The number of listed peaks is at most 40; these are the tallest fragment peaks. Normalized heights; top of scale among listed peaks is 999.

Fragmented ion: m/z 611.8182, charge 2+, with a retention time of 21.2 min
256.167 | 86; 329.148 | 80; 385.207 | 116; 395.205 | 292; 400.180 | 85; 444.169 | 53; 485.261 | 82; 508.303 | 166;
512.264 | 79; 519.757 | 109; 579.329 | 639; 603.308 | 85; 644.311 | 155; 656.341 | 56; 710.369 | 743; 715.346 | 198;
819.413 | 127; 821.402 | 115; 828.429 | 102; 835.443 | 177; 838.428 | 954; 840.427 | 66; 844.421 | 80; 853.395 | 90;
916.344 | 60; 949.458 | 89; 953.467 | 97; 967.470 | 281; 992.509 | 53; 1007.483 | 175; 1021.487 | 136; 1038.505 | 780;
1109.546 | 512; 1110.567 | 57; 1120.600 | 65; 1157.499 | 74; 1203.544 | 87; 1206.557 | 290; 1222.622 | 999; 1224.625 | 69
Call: IAAEQMAIYGR
ID confidence: 99%
Other contenders: none close
Modifications: none
Elemental formula: C53H87N15O16S
Calculated monoisotopic mass: 1221.6176 Da
Cleavages seen: 8 of 10
Measured neutral mass: 1221.622 Da
Peak assignments:
  1222.622 p
  838.428 y7
  1038.505 y9
  710.369 y6
  579.329 y5
  1109.546 y10
  395.205 y3
  967.470 y8
  715.346 b7
  644.311 b6
  1021.487 y9-NH3
  385.207 b4
  821.402 y7-NH3
  519.757 y9(2+)
  828.429 b8
  949.458 y8-H2O
  256.167 b3
  603.308 p-NH3(2+)
  329.148 int AEQ

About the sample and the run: The biological material was derived from Phytophthora nicotianae. Peptides were produced with trypsin as the protease. The peptides were measured on timsTOF Pro.